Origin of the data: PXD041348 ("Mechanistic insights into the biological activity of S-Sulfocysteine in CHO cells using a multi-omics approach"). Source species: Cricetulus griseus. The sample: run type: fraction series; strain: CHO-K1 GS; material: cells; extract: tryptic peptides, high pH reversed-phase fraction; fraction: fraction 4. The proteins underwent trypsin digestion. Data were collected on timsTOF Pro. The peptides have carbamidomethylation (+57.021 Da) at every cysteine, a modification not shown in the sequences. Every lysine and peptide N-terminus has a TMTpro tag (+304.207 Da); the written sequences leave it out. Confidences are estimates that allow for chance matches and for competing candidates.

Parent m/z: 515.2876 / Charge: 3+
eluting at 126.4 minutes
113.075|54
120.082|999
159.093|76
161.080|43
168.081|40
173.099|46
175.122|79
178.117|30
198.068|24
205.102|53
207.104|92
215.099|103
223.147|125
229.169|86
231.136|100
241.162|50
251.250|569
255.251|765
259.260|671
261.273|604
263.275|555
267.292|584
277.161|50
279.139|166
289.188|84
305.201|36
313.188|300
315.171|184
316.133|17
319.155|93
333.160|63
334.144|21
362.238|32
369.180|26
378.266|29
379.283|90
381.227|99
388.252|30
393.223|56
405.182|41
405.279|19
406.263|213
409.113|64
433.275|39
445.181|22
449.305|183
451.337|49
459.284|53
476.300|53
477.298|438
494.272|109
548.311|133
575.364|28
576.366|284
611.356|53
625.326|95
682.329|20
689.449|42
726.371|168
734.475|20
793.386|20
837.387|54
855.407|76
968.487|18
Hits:
1. TAVLETMTAFR: almost certain, 99%
Modified residues: only the fixed ones; Cleavages seen: 8 of 10; Protein match: Delta-aminolevulinic acid dehydratase (Alad, G3HHZ9); Residues: 298-308; Observed mass: 1542.841 Da; Stretches of unproven order: T6-M7, A9-F10
Identified fragments:
immonium F: 120.082
y1+: 175.122
int(TMT-H2O): 316.133
int(TMT): 334.144
a1+: 378.266
y3+: 393.223
int(TMTA): 405.182
b1+: 406.263
a2+: 449.305
b2-H2O+: 459.284
b2+: 477.298
y4+: 494.272
b3+: 576.366
b4+: 689.449
y6+: 726.371
y7-H2O+: 837.387
y7+: 855.407
y8+: 968.487